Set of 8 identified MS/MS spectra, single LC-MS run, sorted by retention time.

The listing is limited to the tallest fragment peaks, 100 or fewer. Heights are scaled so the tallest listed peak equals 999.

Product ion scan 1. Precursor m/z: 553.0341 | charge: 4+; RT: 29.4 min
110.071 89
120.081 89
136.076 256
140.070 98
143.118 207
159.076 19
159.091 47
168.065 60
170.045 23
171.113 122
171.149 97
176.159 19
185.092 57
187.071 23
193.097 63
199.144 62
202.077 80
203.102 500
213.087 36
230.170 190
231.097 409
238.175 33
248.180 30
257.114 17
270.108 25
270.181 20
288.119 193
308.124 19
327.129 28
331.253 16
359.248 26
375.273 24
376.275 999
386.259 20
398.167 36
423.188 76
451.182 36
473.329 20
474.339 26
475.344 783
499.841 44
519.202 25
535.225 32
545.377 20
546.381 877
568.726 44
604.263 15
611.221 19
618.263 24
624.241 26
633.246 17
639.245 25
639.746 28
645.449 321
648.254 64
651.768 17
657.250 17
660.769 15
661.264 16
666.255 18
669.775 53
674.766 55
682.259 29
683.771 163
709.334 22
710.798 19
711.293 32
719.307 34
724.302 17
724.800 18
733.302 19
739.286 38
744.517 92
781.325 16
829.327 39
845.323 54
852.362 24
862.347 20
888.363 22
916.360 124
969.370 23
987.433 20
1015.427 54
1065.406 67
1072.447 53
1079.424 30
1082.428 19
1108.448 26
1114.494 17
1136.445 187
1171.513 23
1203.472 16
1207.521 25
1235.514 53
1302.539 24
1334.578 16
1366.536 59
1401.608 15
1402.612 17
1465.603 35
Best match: TEGYSFM[Oxidation]HPDNAVVVAVK[TMT6plex] (98%)
Matched intensity: 75% | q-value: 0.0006 | Order taken from the database: T1-E2, S5-H8, P9-N11
What each peak is: 376.275: y1, 546.381: y3, 475.344: y2, 203.102: a2, 231.097: b2, 645.449: y4, 136.076: Y immonium, 143.118: int AV-CO, 288.119: b3, 230.170: tag ion, 683.771: b12++, 171.113: int AV, 171.149: int VV-CO, 744.517: y5, 120.081: F immonium, 110.071: H immonium, 423.188: a4, 648.254: b11++, 199.144: int VV, 1366.536: b12, 674.766: b12-H2O++, 213.087: b2-H2O, 398.167: int PDNA, 451.182: b4, 1465.603: b13, 238.175: y2++, 639.746: b11-NH3++, 327.129: int PDN, 359.248: y1-NH3, 519.202: int SFM[Oxidation]H, 639.245: b11-H2O++, 270.108: b3-H2O, 1302.539: b12-CH4SO, 187.071: int EG, 969.370: b8, 270.181: int AVV, 308.124: int GYS, 159.076: int EG-CO, 733.302: b13++, 724.800: b13-H2O++ iso1, 1402.612: b13-CH4SO iso1, 724.302: b13-H2O++, 1401.608: b13-CH4SO

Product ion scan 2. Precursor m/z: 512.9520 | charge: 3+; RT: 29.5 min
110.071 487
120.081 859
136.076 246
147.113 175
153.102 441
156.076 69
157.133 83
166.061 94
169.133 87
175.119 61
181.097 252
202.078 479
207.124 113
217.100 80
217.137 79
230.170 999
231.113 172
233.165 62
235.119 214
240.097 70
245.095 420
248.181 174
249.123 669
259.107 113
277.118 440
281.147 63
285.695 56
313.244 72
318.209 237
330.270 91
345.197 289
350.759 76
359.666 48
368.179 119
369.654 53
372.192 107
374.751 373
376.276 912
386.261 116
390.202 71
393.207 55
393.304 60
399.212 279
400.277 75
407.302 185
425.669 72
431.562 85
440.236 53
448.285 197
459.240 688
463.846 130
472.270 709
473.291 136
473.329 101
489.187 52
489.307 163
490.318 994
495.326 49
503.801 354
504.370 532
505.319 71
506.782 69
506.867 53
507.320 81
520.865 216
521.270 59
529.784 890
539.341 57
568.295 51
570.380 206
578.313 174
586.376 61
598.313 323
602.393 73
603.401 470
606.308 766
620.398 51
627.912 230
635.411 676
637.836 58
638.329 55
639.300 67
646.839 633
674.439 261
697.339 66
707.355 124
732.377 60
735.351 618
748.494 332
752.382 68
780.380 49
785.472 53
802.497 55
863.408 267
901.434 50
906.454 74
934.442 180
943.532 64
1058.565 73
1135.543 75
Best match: [TMT6plex]-N[Deamidated]NFEQALNK[TMT6plex] (98%)
Matched intensity: 36% | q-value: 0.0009 | Protein: DsbA family oxidoreductase (EU348_10585, A0A411DMM6) | Order taken from the database: none
What each peak is: 230.170: tag ion, 490.318: y2, 376.276: y1, 120.081: F immonium, 606.308: b3, 459.240: b2, 735.351: b4, 603.401: y3, 345.197: b1, 863.408: b5, 674.439: y4, 934.442: b6, 578.313: a3, 473.291: y2-NH3, 707.355: a4, 906.454: a6, 586.376: y3-NH3, 802.497: y5, 785.472: y5-NH3

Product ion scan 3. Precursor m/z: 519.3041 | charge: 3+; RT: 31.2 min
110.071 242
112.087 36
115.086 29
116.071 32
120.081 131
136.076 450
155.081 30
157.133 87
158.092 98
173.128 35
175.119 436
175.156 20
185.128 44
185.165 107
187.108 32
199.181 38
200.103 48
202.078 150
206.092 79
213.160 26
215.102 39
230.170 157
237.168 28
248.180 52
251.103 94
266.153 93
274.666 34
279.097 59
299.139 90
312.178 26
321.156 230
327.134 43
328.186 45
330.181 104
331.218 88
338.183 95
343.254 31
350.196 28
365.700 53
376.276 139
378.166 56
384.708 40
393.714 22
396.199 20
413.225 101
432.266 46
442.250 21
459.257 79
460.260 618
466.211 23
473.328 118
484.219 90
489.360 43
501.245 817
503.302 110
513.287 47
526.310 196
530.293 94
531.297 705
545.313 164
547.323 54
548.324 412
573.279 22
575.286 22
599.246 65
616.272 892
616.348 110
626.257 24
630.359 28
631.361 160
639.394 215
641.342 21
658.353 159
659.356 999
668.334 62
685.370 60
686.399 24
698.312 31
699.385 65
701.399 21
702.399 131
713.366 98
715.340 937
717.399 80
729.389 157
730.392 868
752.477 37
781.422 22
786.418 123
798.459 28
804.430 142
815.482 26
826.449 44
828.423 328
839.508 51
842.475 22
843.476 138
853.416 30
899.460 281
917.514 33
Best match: [TMT6plex]-ISN[Deamidated]ATSIIITHR (98%)
Matched intensity: 17% | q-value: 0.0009 | Order taken from the database: S2-N3
What each peak is: 175.119: y1, 110.071: H immonium, 639.394: y5, 526.310: y4, 545.313: b3, 230.170: tag ion, 804.430: b6, 786.418: b6-H2O, 616.348: b4, 413.225: y3, 158.092: y1-NH3, 717.399: b5, 699.385: b5-H2O, 839.508: y7, 752.477: y6, 112.087: R-NH3 immonium, 917.514: b7, 343.254: b1, 312.178: y2, 396.199: y3-NH3

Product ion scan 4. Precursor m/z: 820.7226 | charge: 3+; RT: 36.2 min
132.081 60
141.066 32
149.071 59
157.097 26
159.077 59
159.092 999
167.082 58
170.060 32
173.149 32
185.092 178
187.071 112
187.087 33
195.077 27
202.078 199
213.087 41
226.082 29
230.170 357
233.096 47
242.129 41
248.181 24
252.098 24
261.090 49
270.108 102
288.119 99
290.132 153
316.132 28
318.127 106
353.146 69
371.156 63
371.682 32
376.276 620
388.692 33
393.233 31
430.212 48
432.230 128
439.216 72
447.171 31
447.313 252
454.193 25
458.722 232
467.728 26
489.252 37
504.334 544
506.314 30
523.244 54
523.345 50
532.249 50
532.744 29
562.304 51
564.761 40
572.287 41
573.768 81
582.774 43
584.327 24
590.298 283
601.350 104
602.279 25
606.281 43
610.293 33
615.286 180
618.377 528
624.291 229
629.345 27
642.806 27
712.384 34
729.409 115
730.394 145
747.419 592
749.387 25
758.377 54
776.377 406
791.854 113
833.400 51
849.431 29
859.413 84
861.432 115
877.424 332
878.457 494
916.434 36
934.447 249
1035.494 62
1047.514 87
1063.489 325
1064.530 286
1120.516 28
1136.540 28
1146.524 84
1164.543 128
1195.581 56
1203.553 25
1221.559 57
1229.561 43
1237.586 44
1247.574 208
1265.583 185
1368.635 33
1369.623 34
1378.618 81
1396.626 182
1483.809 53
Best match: [TMT6plex]-SDGTWTGETTMWMENGAK[TMT6plex] (99%)
Matched intensity: 75% | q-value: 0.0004 | Protein: DUF1579 domain-containing protein (EU348_19245, A0A411DS50) | Order taken from the database: S1-D2
What each peak is: 159.092: W immonium, 376.276: y1, 747.419: y5, 504.334: y3, 618.377: y4, 878.457: y6, 776.377: b5, 230.170: tag ion, 877.424: b6, 1063.489: b8, 1064.530: y7, 590.298: b4, 447.313: y2, 934.447: b7, 1247.574: b10-H2O, 1265.583: b10, 1396.626: b11, 290.132: int MW-CO, 730.394: y5-NH3, 1164.543: b9, 432.230: b2, 861.432: y6-NH3, 729.409: y5-H2O, 187.071: int GE, 318.127: int MW, 601.350: y4-NH3, 270.108: int TGE-H2O, 288.119: int TGE, 1047.514: y7-NH3, 859.413: b6-H2O, 1146.524: b9-H2O, 1378.618: b11-H2O, 1035.494: a8, 159.077: int GT, 1195.581: y8, 562.304: a4, 261.090: int ME, 233.096: int TM, 1237.586: a10, 572.287: b4-H2O, 489.252: b3, 916.434: b7-H2O, 1368.635: a11, 141.066: int GT-H2O, 447.171: int WME, 849.431: a6, 1136.540: a9

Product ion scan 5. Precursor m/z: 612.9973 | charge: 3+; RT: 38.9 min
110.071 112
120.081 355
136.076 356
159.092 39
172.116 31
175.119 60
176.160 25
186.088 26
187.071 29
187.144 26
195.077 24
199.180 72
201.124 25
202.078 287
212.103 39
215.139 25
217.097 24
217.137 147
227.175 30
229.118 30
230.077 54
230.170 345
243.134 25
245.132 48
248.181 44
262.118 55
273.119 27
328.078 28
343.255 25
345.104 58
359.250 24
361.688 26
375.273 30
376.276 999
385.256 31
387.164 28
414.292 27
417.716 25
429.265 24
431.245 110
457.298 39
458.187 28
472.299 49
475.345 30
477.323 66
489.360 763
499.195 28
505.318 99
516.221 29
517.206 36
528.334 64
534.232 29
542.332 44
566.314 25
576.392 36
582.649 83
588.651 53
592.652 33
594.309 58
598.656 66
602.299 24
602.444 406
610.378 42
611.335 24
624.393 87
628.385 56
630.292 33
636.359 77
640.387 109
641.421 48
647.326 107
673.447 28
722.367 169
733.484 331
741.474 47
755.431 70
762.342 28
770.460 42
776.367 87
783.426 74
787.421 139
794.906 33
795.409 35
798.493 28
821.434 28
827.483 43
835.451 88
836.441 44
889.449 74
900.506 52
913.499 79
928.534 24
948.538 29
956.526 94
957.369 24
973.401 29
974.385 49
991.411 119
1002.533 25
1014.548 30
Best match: [TMT6plex]-SNYQLLLESAQWR (85%); alternatively other (15%)
Matched intensity: 19% | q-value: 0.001 | Termini: one end was not made by the enzyme | Order taken from the database: S1-N2, S9-A10, Q11-W12
What each peak is: 136.076: Y immonium, 230.170: tag ion, 722.367: b4, 431.245: b2, 647.326: y5, 835.451: b5, 776.367: y6, 889.449: y7, 175.119: y1, 594.309: b3, 245.132: y3++, 159.092: W immonium, 948.538: b6, 1002.533: y8, 566.314: a3

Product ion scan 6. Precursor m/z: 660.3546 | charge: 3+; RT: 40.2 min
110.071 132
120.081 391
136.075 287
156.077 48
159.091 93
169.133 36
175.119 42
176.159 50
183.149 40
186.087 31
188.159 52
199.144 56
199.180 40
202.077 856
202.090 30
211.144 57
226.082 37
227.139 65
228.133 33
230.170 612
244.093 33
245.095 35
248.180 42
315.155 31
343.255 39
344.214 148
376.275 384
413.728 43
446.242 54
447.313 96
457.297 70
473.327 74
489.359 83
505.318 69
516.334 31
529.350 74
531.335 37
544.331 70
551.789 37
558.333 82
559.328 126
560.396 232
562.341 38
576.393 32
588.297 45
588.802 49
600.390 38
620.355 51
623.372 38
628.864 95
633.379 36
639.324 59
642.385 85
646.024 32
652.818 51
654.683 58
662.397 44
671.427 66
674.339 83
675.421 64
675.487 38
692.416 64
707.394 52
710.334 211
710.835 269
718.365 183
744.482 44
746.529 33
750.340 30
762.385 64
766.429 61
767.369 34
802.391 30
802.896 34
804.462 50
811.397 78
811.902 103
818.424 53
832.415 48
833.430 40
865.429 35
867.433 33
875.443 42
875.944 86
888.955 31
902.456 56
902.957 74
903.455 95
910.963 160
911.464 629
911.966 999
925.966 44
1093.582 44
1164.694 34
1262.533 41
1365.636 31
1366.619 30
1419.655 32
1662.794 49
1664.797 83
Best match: [TMT6plex]-NLSYVAFEEDLAK[TMT6plex] plus a sodium ion in place of a proton (+21.982 Da), site not determined (90%)
What each peak is: 230.170: tag ion, 120.081: F immonium, 376.275: y1, 136.075: Y immonium, 560.396: y3, 718.365: y10++, 344.214: b1, 447.313: y2, 544.331: b3, 457.297: b2, 675.421: y4, 654.683: prec-NH3+++, 818.424: y12++, 707.394: b4, 804.462: y5, 551.789: y7++, 1419.655: b10, 516.334: a3

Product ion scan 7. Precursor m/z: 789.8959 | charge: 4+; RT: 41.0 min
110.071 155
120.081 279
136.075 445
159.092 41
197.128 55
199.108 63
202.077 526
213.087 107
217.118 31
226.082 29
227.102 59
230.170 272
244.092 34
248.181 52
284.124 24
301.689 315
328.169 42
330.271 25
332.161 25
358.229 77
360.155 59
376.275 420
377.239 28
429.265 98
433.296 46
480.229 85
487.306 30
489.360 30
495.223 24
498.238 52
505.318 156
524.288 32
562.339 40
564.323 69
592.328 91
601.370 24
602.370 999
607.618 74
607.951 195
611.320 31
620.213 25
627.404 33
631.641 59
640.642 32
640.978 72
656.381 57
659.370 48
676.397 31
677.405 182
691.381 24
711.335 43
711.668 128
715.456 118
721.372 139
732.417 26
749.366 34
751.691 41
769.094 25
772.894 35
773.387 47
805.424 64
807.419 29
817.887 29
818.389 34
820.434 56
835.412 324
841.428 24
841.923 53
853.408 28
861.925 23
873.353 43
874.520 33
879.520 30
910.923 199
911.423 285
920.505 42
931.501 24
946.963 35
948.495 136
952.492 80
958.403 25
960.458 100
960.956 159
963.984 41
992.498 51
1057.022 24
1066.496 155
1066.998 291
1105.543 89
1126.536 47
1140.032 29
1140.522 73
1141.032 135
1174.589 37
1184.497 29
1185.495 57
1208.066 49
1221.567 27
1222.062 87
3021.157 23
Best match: [TMT6plex]-QAYENLPEGPFHADVPDFYLPEK[TMT6plex] with a sodium ion in place of a proton (+21.982 Da); the site is not settled (90%)
What each peak is: 602.370: y3, 136.075: Y immonium, 376.275: y1, 835.412: b5, 301.689: y3++, 1066.998: b17++ iso1, 911.423: b14++ iso1, 120.081: F immonium, 230.170: tag ion, 910.923: b14++, 960.956: b15++ iso1, 505.318: y2, 1066.496: b17++, 110.071: H immonium, 721.372: b4, 948.495: b6, 715.456: y4, 213.087: int PD, 960.458: b15++, 429.265: b2, 592.328: b3, 952.492: y14++, 358.229: b1, 199.108: int PE-CO, 360.155: int PDF, 227.102: int PE, 197.128: int VP, 920.505: a6, 244.092: int EN, 818.389: b5-NH3, 487.306: y2-H2O, 1140.032: b18++, 807.419: a5, 817.887: b12++, 226.082: int EN-H2O, 853.408: b13++, 1221.567: b19++

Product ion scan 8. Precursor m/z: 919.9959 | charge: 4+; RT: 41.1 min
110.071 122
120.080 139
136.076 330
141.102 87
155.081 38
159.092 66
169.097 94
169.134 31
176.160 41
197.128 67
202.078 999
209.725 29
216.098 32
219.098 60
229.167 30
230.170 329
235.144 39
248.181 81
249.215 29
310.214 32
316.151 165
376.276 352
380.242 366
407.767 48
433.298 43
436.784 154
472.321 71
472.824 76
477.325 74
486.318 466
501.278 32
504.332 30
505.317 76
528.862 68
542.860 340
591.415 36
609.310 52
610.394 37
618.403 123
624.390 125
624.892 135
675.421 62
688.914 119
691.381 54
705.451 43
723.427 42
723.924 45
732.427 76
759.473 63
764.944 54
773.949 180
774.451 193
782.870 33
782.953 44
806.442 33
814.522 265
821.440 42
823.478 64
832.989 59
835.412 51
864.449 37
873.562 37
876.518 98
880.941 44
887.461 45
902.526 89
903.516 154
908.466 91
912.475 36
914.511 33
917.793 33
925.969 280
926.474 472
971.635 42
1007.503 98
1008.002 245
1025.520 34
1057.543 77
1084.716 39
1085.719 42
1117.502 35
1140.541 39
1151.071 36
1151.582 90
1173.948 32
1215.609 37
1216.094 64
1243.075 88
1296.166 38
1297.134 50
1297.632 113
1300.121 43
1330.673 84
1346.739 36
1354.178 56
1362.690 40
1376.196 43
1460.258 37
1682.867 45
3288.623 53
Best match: [TMT6plex]-K[TMT6plex]GDIVIYESTVYPGVTEEEC[Carbamidomethyl]IPVLEK[TMT6plex] and a sodium ion in place of a proton (+21.982 Da), position not fixed by the fragments (90%)
Protein: Nucleotide sugar dehydrogenase (EU348_16750, A0A411DQT2)
What each peak is: 926.474: y14++ iso1, 486.318: b5++, 380.242: b3++, 376.276: y1, 542.860: b6++, 136.076: Y immonium, 230.170: tag ion, 925.969: y14++, 814.522: y5, 774.451: b10-H2O++ iso1, 773.949: b10-H2O++, 436.784: b4++, 624.892: b7++ iso1, 624.390: b7++, 618.403: y3, 688.914: b8++, 1297.632: y20++ iso1, 1007.503: y15++, 1151.582: y18++ iso1, 505.317: y2, 732.427: b9++, 823.478: b11-H2O++, 759.473: b3, 1297.134: y20++, 407.767: y5++, 723.924: b9-NH3++, 782.953: b10++, 1085.719: b6 iso1, 971.635: b5, 723.427: b9-H2O++, 1084.716: b6, 1215.609: y19++, 1151.071: y18++, 310.214: int IPV

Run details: Organism(s): Chryseobacterium sp. P567. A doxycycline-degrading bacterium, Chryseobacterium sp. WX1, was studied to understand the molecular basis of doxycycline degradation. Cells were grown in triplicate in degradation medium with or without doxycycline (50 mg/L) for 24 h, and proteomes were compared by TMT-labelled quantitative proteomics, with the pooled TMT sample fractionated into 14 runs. Sample conditions: strain: WX1; material: cells; time: 24 h; medium: doxycycline degradation medium. Proteins were proteolysed with trypsin. Tandem mass spectra were obtained on Orbitrap Exploris 480 by means of HCD fragmentation.